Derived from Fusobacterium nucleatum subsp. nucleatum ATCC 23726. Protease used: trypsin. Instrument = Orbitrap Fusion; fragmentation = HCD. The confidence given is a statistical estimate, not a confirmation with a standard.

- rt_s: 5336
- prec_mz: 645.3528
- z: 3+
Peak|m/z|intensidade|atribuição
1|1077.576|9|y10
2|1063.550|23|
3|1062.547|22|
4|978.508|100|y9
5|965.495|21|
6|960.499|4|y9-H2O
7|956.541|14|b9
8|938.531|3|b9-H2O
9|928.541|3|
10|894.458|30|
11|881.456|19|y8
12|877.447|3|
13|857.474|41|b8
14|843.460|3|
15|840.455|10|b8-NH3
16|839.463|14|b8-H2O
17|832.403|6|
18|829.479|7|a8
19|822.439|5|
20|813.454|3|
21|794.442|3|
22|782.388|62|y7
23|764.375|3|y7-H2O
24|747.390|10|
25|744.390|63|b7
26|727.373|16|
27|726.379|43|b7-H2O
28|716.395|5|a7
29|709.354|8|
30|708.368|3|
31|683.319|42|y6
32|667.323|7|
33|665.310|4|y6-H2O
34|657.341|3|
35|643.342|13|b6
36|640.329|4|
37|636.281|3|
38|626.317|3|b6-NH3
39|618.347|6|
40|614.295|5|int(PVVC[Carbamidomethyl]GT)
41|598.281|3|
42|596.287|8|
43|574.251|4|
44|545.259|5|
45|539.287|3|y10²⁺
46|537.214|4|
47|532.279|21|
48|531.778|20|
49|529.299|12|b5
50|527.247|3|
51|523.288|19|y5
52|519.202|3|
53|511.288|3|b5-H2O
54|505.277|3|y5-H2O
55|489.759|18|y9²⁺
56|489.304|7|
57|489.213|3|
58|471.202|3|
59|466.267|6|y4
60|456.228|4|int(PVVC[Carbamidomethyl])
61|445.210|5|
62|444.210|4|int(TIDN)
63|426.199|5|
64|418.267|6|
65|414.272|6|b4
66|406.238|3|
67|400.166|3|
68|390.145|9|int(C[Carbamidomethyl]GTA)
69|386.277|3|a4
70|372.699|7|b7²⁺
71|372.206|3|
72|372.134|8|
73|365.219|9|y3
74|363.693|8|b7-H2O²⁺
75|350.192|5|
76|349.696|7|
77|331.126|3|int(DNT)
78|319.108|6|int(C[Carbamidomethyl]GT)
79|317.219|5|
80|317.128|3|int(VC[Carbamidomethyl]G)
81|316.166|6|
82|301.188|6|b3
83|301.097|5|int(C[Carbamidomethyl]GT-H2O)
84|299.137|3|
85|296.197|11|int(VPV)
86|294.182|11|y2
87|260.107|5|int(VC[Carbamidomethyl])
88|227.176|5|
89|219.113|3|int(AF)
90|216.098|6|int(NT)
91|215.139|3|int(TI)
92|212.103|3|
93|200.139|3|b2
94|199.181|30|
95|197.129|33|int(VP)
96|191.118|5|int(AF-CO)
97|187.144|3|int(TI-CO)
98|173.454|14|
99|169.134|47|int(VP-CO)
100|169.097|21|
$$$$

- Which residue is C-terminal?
  Lysine (K)

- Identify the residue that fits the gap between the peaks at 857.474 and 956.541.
  The gap amounts to 99.067; the matching residue is valine (V) at residue mass 99.068.

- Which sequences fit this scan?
  KATIDNTIVPVVC[Carbamidomethyl]GTAFK - 99%
Probably mixed in: IIPAFEEATGIK (2+), giving 227.176 (b2); 317.219 (y3); 418.267 (y4); 489.304 (y5); 618.347 (y6); 747.390 (y7); 894.458 (y8); 965.495 (y9); 1062.547 (y10)